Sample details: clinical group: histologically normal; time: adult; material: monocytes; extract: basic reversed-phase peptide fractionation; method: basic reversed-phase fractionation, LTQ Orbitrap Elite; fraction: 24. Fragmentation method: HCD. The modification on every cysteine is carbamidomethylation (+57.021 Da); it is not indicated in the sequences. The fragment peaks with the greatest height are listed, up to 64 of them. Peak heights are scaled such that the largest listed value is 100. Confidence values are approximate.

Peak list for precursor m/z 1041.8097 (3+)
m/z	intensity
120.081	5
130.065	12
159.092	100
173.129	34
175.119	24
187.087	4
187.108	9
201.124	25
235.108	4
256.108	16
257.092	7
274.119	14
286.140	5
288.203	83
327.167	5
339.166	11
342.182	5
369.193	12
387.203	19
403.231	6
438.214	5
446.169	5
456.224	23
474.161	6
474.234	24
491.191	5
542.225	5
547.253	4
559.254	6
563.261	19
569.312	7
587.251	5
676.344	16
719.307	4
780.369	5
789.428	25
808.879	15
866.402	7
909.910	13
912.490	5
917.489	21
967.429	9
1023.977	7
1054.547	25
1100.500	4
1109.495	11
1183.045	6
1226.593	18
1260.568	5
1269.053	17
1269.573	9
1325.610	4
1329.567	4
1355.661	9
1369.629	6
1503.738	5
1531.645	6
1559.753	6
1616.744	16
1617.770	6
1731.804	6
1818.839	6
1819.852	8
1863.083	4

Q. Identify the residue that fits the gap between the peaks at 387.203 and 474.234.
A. They sit 87.031 apart, and that matches serine (S) (residue mass 87.032).

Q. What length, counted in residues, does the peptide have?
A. Length: 28 residues.

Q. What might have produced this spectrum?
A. SLWSIGDFGNLDSDGGFEGDHQLLCDIR
Confidence: confident, 99%

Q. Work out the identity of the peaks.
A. 120.08 -> Imm-F, 159.09 -> Imm-W, 173.13 -> a2, 175.12 -> y1, 201.12 -> b2, 256.11 -> internal WS-H2O, 274.12 -> internal WS, 286.14 -> internal IGD, 288.20 -> y2, 369.19 -> b3-H2O, 387.20 -> b3, 403.23 -> y3, 456.22 -> b4-H2O, 474.23 -> b4, 563.26 -> y4, 569.31 -> b5-H2O, 676.34 -> y5, 780.37 -> y13^2+, 789.43 -> y6, 808.88 -> y14^2+, 866.40 -> y15^2+, 909.91 -> y16^2+, 917.49 -> y7, 967.43 -> y17^2+, 1023.98 -> y18^2+, 1054.55 -> y8, 1100.50 -> y20-H2O^2+, 1109.50 -> y20^2+, 1183.05 -> y21^2+, 1226.59 -> y10, 1269.05 -> y23^2+, 1325.61 -> y24^2+, 1616.74 -> y14

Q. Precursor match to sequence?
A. Calculation gives m/z 1041.8086, hence an error of +1.1 ppm.

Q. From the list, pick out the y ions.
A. y1, y2, y3, y4, y5, y6, y7, y8, y10, y13, y14, y15, y16, y17, y18, y20, y21, y23 and y24.

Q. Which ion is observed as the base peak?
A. m/z 159.092 is assigned as Imm-W, that is, the immonium ion of tryptophan.

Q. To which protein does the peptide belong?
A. Nucleoporin Nup43 (NUP43, Q8NFH3), residues 45 to 72.